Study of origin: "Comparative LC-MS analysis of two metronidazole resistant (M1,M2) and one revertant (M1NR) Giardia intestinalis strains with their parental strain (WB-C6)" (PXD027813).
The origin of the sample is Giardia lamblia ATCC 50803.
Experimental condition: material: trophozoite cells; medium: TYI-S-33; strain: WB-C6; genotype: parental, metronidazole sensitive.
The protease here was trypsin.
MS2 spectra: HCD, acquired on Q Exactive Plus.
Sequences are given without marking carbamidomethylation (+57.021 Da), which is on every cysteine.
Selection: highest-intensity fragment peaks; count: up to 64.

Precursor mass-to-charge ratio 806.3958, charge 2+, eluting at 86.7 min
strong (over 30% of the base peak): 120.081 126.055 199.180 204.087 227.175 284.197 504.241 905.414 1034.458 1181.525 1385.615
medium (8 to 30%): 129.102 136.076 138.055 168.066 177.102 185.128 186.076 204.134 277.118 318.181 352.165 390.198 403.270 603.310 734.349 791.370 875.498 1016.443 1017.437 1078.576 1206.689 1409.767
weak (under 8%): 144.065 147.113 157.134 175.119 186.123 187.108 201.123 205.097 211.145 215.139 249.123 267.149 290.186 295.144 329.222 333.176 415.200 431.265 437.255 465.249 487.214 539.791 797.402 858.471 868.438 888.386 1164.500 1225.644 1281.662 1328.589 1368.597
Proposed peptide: ILGFFENGMVNGEGK (confidence 99%)
Mods: none
Backbone bonds with an ion: 13 of 14
Precursor neutral mass: 1610.777 Da
Fragment matches:
- a2+, 199.180
- immonium F, 120.081
- b2+, 227.175
- b3+, 284.197
- y11+, 1181.525
- y13+, 1385.615
- y5+, 504.241
- y10+, 1034.458
- y9+, 905.414
- y8+, 791.370
- y6+, 603.310
- y2+, 204.134
- a4+, 403.270
- y4+, 390.198
- int LGF, 318.181
- int GFF, 352.165
- int FE, 277.118
- int GF-CO, 177.102
- y7+, 734.349
- y1-H2O+, 129.102
- y10-NH3+, 1017.437
- y10-H2O+, 1016.443
- y9-NH3+, 888.386
- int GF, 205.097
- y12+, 1328.589
- y13-NH3+, 1368.597
- int FF-CO, 267.149
- int LGFF, 465.249
- y11-NH3+, 1164.500
- y5-NH3+, 487.214
- y1+, 147.113
- int FF, 295.144
- y2-NH3+, 187.108
- b4+, 431.265
- int FE-CO, 249.123
- y3+, 333.176
- y2-H2O+, 186.123